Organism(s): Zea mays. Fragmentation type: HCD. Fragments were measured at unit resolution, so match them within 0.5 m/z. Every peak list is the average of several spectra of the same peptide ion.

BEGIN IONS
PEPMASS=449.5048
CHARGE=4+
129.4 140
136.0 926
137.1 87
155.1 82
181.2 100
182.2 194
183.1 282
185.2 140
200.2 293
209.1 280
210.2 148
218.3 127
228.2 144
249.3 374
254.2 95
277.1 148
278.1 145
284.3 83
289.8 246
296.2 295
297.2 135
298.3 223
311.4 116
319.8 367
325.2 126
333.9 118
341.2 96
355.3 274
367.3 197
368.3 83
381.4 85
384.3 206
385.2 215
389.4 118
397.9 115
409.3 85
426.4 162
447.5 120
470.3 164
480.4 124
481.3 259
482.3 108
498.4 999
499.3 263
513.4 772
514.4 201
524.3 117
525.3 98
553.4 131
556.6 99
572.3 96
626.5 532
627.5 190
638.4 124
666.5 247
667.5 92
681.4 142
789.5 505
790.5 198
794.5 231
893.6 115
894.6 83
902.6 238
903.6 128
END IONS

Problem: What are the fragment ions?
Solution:
Imm-Y	136.0
a(2) or y(2)-H2O	200.2
y(2)	218.3
b(2)	228.2
b(5)++	298.3
b(6)++	333.9
y(3)	355.3
b(3)-NH3	367.3
b(3)	384.3
b(7)++	397.9
y(4)-NH3	409.3
y(4)	426.4
b(8)++	447.5
a(4)	470.3
b(4)-H2O	480.4
b(4)-NH3	481.3
b(4)-NH3 13C	482.3
b(4)	498.4
b(4) 13C	499.3
y(5)	513.4
y(5) 13C	514.4
y(6)	626.5
y(6) 13C	627.5
a(6)	638.4
b(6)	666.5
b(6) 13C	667.5
y(7)	789.5
y(7) 13C	790.5
b(7)	794.5
b(8)	893.6
b(8) 13C	894.6
y(8)	902.6
y(8) 13C	903.6

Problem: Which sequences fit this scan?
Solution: LNRNPAQVLYISAHAK (firm)

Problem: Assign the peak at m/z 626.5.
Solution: At m/z 626.5 the ion is y(6), which denotes the last 6 residues (ISAHAK), charge 1+.

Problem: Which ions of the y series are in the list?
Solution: y2, y3, y4, y5, y6, y7 and y8.